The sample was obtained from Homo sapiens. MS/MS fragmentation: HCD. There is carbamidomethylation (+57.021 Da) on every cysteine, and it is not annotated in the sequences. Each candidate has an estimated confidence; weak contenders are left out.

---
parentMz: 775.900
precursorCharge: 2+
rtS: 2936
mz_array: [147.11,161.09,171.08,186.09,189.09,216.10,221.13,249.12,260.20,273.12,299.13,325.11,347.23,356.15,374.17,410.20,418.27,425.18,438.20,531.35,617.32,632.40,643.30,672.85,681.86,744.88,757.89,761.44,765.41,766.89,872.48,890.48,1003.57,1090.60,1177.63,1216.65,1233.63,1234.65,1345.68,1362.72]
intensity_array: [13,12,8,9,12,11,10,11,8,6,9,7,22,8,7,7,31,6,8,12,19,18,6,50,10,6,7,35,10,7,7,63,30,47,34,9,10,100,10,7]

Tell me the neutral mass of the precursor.
The calculation (m/z − 1.00728) × 2 returns 1549.785 Da.

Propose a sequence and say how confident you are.
1. TSQGSSLEETIASLK | near certain

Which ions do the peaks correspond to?
147.11 y1, 161.09 a2, 171.08 b2-H2O, 186.09 internal QG, 189.09 b2, 216.10 internal SQ, 260.20 y2, 273.12 internal SQG, 299.13 b3-H2O, 347.23 y3, 374.17 b4, 418.27 y4, 531.35 y5, 632.40 y6, 643.30 b7-H2O, 672.85 y13-H2O++, 681.86 y13++, 761.44 y7, 766.89 parent-H2O++, 872.48 y8-H2O, 890.48 y8, 1003.57 y9, 1090.60 y10, 1177.63 y11, 1216.65 y12-H2O, 1234.65 y12, 1345.68 y13-NH3, 1362.72 y13

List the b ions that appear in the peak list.
b2 and b4.

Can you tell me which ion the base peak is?
At m/z 1234.65 the ion is y12, which denotes the last 12 residues (GSSLEETIASLK), charge 1+.